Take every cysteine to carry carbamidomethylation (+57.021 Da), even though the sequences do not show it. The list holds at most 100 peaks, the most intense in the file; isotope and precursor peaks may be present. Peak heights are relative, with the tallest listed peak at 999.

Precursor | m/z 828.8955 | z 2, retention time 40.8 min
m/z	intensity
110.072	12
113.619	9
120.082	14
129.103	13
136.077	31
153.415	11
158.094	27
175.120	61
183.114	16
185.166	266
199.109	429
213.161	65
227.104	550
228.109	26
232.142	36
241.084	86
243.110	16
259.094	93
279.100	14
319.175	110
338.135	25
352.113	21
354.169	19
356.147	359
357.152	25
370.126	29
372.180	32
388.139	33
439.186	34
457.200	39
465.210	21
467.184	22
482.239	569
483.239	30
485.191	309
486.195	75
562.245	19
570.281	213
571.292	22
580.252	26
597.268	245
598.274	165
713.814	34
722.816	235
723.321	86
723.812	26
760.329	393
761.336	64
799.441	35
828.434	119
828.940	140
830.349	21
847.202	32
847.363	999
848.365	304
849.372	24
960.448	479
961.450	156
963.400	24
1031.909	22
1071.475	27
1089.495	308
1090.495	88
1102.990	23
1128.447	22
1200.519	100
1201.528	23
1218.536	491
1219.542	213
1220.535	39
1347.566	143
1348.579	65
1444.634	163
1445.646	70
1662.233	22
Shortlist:
1. IVPEEELSYDYSGR	0.99
Modifications: none; Chemical formula: C73H109N17O27; Cleavages seen: 12 of 13; Protein's organism: Homo sapiens; Precursor neutral mass: 1655.776 Da
Peak identities: y1 at 175.12, y2 at 232.14, y3 at 319.18, y4 at 482.24, y5 at 597.27, y6 at 760.33, y7 at 847.36, y8 at 960.45, y9 at 1089.50, y10 at 1218.54, y11 at 1347.57, y12 at 1444.63, y12++ at 722.82, b2 at 213.16, y1-NH3 at 158.09, y4-NH3 at 465.21, y9-H2O at 1071.48, y10-H2O at 1200.52, y12-H2O++ at 713.81, a2 at 185.17, internal PE-CO at 199.11, internal PE at 227.10, internal EE-H2O at 241.08, internal EE at 259.09, internal YD at 279.10, internal PEE-H2O at 338.14, internal EEL-H2O at 354.17, internal PEE at 356.15, internal EEE-H2O at 370.13, internal EEL at 372.18, internal EEE at 388.14, internal PEEE at 485.19, internal PEEEL at 598.27, Y immonium at 136.08, internal PE isotope at 228.11, internal PEE isotope at 357.15, y4 isotope at 483.24, internal PEEE isotope at 486.20, y12++ isotope at 723.32, y6 isotope at 761.34, y7 isotope at 848.37, y7 2nd isotope at 849.37, y8 isotope at 961.45, y9 isotope at 1090.50, y10-H2O isotope at 1201.53, y10 isotope at 1219.54, y11 isotope at 1348.58, y12 isotope at 1445.65

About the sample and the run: Sample source (organism): Homo sapiens. Fragmentation by HCD.